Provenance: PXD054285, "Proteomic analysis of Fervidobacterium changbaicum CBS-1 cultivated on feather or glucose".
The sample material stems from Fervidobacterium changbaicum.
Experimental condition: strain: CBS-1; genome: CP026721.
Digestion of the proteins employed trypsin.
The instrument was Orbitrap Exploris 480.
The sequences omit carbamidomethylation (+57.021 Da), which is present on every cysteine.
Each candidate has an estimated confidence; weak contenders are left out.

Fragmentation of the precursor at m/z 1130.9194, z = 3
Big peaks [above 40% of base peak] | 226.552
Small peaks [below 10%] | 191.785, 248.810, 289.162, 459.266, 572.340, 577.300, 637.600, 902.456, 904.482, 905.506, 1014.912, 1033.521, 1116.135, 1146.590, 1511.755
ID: AYLADAIGTVAGALFGTSTVTTYIESSTGIAVGGR
Assignment confidence: 60%
Neutral mass: 3389.736 Da
Peaks accounted for: {"y3 +GGR": 289.162, "y5 +AV": 459.266, "y6 +I": 572.340, "y10": 904.482, "y11 +E": 1033.521, "y12 +I": 1146.590, "y15 +TTY": 1511.755}